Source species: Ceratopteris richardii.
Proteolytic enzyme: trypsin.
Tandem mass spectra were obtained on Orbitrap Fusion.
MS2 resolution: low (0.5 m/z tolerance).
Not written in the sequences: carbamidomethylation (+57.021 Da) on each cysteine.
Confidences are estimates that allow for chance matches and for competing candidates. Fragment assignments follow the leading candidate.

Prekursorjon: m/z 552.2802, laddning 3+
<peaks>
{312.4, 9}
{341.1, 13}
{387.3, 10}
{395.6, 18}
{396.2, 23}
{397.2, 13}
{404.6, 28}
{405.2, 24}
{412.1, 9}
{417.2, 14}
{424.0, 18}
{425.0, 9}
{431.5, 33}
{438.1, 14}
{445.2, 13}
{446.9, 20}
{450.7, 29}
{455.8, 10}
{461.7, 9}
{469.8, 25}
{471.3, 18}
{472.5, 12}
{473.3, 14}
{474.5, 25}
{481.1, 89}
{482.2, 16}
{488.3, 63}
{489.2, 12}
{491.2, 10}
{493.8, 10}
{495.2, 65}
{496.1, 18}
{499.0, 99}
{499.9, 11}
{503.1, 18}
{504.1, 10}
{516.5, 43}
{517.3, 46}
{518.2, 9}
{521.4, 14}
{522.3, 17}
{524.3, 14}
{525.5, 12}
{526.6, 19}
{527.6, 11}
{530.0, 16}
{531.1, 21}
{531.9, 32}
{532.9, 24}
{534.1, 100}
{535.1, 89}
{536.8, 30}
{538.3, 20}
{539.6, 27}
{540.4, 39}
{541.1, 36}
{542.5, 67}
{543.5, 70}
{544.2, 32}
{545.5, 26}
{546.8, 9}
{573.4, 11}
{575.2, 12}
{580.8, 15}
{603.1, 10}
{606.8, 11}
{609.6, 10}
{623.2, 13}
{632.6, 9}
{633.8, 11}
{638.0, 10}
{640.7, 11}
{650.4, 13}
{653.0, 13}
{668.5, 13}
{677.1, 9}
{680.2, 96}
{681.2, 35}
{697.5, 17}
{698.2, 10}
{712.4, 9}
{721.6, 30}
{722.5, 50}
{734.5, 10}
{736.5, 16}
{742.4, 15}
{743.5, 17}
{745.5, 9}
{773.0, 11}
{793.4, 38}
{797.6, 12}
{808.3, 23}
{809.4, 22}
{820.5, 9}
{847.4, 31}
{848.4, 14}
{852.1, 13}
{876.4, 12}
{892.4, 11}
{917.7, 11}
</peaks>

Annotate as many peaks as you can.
{"y5": 623.2, "y6 +G": 680.2, "y7 +Q": 808.3, "b3 +VIK": 341.1, "b6 +DFM": 734.5, "b7 +I": 847.4, "b8 2+ +Q": 488.3, "b9 2+ +G": 516.5, "b10 2+ +G": 545.5, "y6 iso1": 681.2, "b7 iso1": 848.4}

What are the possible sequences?
VIKDFMIQGGDFER 99%

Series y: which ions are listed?
y5, y6 and y7.

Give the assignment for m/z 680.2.
The identity of the m/z 680.2 peak is y6: the last 6 residues (GGDFER), charge 1+.

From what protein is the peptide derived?
Peptidyl-prolyl cis-trans isomerase (KP509_24G043400, A0A8T2RW03), residues 156 to 169; number of other genes with the same peptide: 1.